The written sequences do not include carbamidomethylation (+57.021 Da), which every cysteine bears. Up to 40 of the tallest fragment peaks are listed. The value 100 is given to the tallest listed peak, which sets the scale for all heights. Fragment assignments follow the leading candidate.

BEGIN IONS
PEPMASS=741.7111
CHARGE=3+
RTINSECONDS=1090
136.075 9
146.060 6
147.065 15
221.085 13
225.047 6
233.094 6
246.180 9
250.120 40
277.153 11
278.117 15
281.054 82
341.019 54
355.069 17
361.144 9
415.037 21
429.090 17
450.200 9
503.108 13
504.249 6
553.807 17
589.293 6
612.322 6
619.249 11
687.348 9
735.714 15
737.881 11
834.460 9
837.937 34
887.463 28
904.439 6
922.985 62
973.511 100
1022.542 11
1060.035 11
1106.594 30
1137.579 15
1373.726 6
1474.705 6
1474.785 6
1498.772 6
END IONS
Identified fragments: y2 +VK = 246.180, y8 = 834.460, y10 +TS = 1022.542, y11 +D = 1137.579, y13++ +HV = 687.348, y14++ +T = 737.881, y16++ +TV = 837.937, y17++ +V = 887.463, y18++ +A = 922.985, y19++ +T = 973.511, b2 +NY = 278.117, b4 +TA = 450.200, b3-H2O = 361.144, a2 = 250.120, prec-H2O+++ = 735.714, imm. Y = 136.075
Candidate: NYTAVTVTHVDTSTSVVSDVK
Match confidence: 99%
Modifications: none | Chemical formula: C95H155N25O36 | Calculated monoisotopic mass: 2222.1067 Da | Precursor error: +2.2 ppm | Matched intensity: 50% | Backbone bonds with an ion: 10 of 20 | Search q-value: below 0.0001 | Precursor neutral mass: 2222.111 Da | Order not shown by the fragments: N1-Y2, T6-V7, H9-V10, T12-S13, T14-D19, V20-K21

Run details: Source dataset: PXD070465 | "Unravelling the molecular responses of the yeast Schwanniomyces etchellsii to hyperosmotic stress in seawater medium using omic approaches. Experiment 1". Conditions of this sample: organism: Schwanniomyces etchellsii; strain: CECT 11406; material: yeast cells. The peptides come from proteins digested with trypsin. The instrument used was TripleTOF 6600+.